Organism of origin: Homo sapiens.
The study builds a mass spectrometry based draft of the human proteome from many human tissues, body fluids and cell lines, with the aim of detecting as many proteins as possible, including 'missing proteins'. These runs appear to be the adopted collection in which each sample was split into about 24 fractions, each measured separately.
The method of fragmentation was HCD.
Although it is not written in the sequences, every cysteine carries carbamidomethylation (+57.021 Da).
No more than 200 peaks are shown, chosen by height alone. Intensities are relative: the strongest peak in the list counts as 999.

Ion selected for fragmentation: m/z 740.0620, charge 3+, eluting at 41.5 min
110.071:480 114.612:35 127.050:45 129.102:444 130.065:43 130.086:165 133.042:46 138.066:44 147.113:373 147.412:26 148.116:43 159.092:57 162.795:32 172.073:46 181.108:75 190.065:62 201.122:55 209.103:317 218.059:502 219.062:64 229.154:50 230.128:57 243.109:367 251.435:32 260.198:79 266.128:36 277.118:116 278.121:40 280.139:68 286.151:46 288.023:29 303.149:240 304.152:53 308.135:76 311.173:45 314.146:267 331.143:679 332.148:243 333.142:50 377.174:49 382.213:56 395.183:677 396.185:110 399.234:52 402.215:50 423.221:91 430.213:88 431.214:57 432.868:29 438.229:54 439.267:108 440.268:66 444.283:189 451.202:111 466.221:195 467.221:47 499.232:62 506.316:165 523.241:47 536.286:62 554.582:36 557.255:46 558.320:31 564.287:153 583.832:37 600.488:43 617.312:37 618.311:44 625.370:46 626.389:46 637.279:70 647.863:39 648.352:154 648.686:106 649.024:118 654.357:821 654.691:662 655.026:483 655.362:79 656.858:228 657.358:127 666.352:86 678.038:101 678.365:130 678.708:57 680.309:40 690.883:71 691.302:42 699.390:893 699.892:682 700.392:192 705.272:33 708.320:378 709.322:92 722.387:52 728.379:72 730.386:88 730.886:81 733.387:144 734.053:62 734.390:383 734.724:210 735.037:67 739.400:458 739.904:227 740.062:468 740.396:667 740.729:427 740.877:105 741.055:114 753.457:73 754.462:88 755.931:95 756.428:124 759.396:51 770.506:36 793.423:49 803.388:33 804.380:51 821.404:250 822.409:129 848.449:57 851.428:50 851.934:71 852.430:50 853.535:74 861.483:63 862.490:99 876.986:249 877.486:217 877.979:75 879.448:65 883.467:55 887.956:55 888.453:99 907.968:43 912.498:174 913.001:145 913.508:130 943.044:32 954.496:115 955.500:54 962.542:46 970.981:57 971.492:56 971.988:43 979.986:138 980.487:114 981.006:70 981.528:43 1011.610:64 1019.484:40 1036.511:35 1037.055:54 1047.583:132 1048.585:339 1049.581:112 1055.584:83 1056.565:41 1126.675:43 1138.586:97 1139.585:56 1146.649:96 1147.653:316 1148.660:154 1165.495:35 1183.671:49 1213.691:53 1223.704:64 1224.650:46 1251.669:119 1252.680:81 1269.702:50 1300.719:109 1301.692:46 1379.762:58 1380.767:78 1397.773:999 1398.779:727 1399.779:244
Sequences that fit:
1. WAHAGNAIPSSDQIRVAPSLK (0.99)
Precursor error: -0.6 ppm
Explained intensity: 61%
Bond coverage: 14 of 20
Protein: Protein ERGIC-53 (LMAN1, P49257)
Location: 67-87
Measured neutral mass: 2217.164 Da
Stretches of unproven order: S11-D12, Q13-A17, P18-S19
Fragment ions: [(110.071, "imm. H"), (129.102, "y1-H2O"), (130.086, "y1-NH3"), (147.113, "y1"), (148.116, "y1 isotope"), (159.092, "imm. W"), (172.073, "internal GN"), (181.108, "internal AH-CO"), (201.122, "internal SL"), (209.103, "internal AH"), (230.128, "a2"), (243.109, "internal AGN"), (260.198, "y2"), (280.139, "internal AHA"), (314.146, "internal AGNA"), (377.174, "b3-H2O"), (395.183, "b3"), (396.185, "b3 isotope"), (444.283, "y4"), (466.221, "b4"), (467.221, "b4 isotope"), (506.316, "y9++"), (523.241, "b5"), (637.279, "b6"), (654.357, "y19+++"), (654.691, "y19+++ isotope"), (655.026, "y19+++ 2nd isotope"), (655.362, "y19+++ 3rd isotope"), (678.038, "y20+++"), (690.883, "y13-NH3++"), (691.302, "b7-NH3"), (699.390, "y13++"), (699.892, "y13++ isotope"), (700.392, "y13++ 2nd isotope"), (708.320, "b7"), (709.322, "b7 isotope"), (734.053, "precursor-H2O+++"), (734.390, "precursor-NH3+++"), (734.724, "precursor-NH3+++ isotope"), (740.062, "precursor+++"), (740.396, "precursor+++ isotope"), (740.729, "precursor+++ 2nd isotope"), (753.457, "y7-NH3"), (755.931, "y14++"), (756.428, "y14++ isotope"), (803.388, "b8-H2O"), (804.380, "b8-NH3"), (821.404, "b8"), (822.409, "b8 isotope"), (876.986, "y17++"), (877.486, "y17++ isotope"), (879.448, "b17-NH3++"), (887.956, "b17++"), (888.453, "b17++ isotope"), (912.498, "y18++"), (913.001, "y18++ isotope"), (913.508, "y18++ 2nd isotope"), (970.981, "b19-H2O++"), (979.986, "b19++"), (980.487, "b19++ isotope"), (1213.691, "y11"), (1300.719, "y12"), (1379.762, "y13-H2O"), (1380.767, "y13-H2O isotope"), (1397.773, "y13"), (1398.779, "y13 isotope"), (1399.779, "y13 2nd isotope")]